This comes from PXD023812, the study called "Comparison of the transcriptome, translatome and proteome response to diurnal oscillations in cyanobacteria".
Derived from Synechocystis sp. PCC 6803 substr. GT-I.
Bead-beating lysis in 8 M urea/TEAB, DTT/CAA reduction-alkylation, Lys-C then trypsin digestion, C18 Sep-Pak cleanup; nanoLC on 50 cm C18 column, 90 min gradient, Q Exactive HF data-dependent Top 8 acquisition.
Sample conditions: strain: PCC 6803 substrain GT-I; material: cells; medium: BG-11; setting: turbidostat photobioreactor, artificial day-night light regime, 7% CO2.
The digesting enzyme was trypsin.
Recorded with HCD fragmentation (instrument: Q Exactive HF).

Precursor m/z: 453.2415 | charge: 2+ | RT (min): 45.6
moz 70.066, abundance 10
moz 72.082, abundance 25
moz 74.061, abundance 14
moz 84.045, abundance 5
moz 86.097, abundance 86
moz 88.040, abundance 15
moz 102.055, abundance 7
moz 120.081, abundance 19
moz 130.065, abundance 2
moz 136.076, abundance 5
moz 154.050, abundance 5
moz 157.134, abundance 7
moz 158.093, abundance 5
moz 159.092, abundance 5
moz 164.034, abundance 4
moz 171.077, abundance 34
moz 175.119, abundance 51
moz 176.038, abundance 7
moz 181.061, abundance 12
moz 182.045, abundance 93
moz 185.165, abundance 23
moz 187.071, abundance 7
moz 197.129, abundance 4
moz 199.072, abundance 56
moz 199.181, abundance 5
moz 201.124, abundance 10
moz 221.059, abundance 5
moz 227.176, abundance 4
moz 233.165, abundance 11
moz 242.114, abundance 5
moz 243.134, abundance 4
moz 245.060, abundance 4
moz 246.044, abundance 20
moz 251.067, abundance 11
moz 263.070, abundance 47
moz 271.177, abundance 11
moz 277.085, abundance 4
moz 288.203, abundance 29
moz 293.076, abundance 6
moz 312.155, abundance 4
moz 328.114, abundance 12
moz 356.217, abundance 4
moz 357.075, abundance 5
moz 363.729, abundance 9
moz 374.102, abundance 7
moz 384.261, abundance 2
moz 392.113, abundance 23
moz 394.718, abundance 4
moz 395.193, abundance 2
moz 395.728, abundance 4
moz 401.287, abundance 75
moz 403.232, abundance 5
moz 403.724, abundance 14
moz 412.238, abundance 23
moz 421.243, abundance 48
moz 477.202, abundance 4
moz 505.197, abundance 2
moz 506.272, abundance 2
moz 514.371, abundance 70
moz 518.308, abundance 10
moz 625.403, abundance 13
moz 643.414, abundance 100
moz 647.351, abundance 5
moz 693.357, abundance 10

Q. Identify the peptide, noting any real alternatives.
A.
1) DM[+15.9949]EIILR 99%

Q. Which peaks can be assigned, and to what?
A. 643.414 (y5) | 86.097 (imm. L/I) | 401.287 (y3) | 514.371 (y4) | 199.072 (b2-64) | 175.119 (y1) | 421.243 (precursor-64^2+) | 263.070 (b2) | 288.203 (y2) | 392.113 (b3) | 88.040 (a1) | 625.403 (y5-18) | 328.114 (b3-64) | 271.177 (y2-17) | 363.729 (y6-64^2+) | 102.055 (imm. E) | 374.102 (b3-18) | 84.045 (imm. E-18) | 199.181 (int(II-28)) | 158.093 (y1-17) | 395.728 (y6^2+) | 477.202 (a4) | 245.060 (b2-18) | 227.176 (int(II)) | 277.085 (int(M[+15.9949]E)) | 356.217 (int(EII)) | 243.134 (int(EI)) | 384.261 (y3-17) | 505.197 (b4)

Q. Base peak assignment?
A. The ion y5 accounts for m/z 643.414: the last 5 residues (EIILR), charge 1+.